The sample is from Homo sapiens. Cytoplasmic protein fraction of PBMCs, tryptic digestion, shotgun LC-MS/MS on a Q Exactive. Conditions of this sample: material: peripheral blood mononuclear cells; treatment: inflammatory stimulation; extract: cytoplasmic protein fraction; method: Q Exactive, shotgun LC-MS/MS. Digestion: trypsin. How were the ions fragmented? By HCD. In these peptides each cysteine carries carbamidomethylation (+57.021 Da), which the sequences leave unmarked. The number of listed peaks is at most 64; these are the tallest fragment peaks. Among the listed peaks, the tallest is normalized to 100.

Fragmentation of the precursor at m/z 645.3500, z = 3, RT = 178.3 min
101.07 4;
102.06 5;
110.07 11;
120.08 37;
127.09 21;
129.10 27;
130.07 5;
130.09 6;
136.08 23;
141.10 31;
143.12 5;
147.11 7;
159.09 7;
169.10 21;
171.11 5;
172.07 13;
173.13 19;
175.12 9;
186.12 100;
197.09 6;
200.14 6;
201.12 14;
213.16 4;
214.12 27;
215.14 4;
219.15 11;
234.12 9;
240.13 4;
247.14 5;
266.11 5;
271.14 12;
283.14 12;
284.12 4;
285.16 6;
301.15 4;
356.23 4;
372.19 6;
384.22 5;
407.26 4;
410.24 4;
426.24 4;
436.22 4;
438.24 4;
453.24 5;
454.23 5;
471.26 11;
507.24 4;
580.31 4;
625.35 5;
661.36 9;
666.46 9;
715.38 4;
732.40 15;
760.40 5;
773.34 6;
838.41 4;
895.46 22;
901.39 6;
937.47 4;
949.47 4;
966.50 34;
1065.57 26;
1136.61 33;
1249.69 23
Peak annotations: 101.07 (imm Q) | 102.06 (imm E) | 129.10 (y1-H2O) | 130.09 (y1-NH3) | 136.08 (imm Y) | 143.12 (int. LG-CO) | 147.11 (y1) | 171.11 (int. LG) | 173.13 (int. SL-CO) | 186.12 (a2) | 197.09 (b2-NH3) | 201.12 (int. SL) | 213.16 (int. VL) | 214.12 (b2) | 283.14 (b3-H2O) | 284.12 (b3-NH3) | 301.15 (b3) | 453.24 (b5-H2O) | 454.23 (b5-NH3) | 471.26 (b5) | 625.35 (y11²⁺) | 661.36 (y5) | 715.38 (y6-NH3) | 732.40 (y6) | 895.46 (y7) | 949.47 (y8-NH3) | 966.50 (y8) | 1065.57 (y9) | 1136.61 (y10) | 1249.69 (y11)
Interpretation: NVSLGN[Deamidated]VLAVAYATQREK, 0.90 or NVSLGNVLAVAYATQREK at M+1, 0.10
A deamidated peptide is hard to tell from a heavier isotope of the unmodified one.
Matched intensity: 61%; Source protein: Dipeptidyl peptidase 3 (DPP3, Q9NY33); Protein's organism: Homo sapiens